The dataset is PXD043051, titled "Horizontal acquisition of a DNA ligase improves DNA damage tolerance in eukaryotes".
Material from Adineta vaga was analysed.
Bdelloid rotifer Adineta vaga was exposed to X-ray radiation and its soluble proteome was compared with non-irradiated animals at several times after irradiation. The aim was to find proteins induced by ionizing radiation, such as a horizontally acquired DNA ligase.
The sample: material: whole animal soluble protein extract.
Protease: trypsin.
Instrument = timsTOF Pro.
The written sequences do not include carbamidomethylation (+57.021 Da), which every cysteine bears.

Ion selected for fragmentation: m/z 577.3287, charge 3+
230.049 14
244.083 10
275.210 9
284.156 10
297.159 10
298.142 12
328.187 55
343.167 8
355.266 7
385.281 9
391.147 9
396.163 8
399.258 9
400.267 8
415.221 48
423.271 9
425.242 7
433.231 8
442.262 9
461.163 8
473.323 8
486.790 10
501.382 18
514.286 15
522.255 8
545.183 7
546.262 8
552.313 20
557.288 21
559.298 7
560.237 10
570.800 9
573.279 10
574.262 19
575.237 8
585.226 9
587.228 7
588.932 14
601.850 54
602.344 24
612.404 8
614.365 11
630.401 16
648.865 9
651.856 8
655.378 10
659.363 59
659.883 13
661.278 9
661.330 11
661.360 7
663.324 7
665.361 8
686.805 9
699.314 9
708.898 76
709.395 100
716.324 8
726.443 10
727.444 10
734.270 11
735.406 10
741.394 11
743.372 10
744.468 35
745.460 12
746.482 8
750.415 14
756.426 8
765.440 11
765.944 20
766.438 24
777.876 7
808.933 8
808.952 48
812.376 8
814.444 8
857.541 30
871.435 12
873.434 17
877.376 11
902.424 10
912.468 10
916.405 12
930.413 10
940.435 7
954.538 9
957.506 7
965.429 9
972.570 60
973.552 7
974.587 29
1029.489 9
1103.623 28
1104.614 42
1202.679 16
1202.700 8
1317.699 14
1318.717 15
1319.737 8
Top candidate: LSLVDVMDLNELLKK [99%]
PTMs: none
Calculated mass: 1728.9696 Da
Error: -3.1 ppm
Cleavages seen: 11 of 14
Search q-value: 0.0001
Order taken from the database: N10-E11
Labelled peaks: 275.210 (y2), 328.187 (internal LVD), 415.221 (internal SLVD), 486.790 (y8 2+), 501.382 (y4), 552.313 (y9 2+), 601.850 (y10 2+), 612.404 (y5-H2O), 659.363 (y11 2+), 708.898 (y12 2+), 709.395 (y12 2+ M+1), 726.443 (y6-H2O), 727.444 (y6-NH3), 744.468 (y6), 756.426 (y13-H2O 2+), 765.440 (y13 2+), 808.952 (y14 2+), 857.541 (y7), 873.434 (b8), 972.570 (y8), 1103.623 (y9), 1202.679 (y10), 1317.699 (y11)